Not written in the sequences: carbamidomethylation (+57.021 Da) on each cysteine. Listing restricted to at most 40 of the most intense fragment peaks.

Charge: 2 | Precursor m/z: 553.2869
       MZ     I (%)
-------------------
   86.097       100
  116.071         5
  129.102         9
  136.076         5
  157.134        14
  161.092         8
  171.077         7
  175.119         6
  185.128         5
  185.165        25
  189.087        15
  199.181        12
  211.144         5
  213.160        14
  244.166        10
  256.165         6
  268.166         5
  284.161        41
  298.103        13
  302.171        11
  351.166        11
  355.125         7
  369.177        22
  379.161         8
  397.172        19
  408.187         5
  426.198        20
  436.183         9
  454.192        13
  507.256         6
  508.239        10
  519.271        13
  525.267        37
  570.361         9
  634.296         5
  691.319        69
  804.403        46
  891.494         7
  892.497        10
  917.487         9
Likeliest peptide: STIIGDCLAR
Estimated confidence: 99%
Close rivals: none close
Formula: C45H80N14O16S
Monoisotopic mass: 1104.5597 Da
Precursor error: -0.4 ppm
Backbone bonds with an ion: 6 of 9
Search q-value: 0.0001
Protein match: Arginine--tRNA ligase (argS, Q55486)
Measured neutral mass: 1104.559 Da
Order taken from the database: S1-T2, C7-A9
Annotation: 175.119 y1, 519.271 y4, 634.296 y5, 691.319 y6, 804.403 y7, 917.487 y8, 189.087 b2, 302.171 b3, 171.077 b2-H2O, 284.161 b3-H2O, 161.092 a2, 157.134 int. LA-CO, 185.128 int. LA, 86.097 imm(L/I)

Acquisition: The sample was prepared from Synechocystis sp. PCC 6803 substr. GT-I. Bead-beating lysis in 8 M urea/TEAB, DTT/CAA reduction-alkylation, Lys-C then trypsin digestion, C18 Sep-Pak cleanup; nanoLC on 50 cm C18 column, 90 min gradient, Q Exactive HF data-dependent Top 8 acquisition. The sample: strain: PCC 6803 substrain GT-I; material: cells; medium: BG-11; setting: turbidostat photobioreactor, artificial day-night light regime, 7% CO2. The sample was digested using trypsin. Instrument: Q Exactive HF; fragmentation: HCD.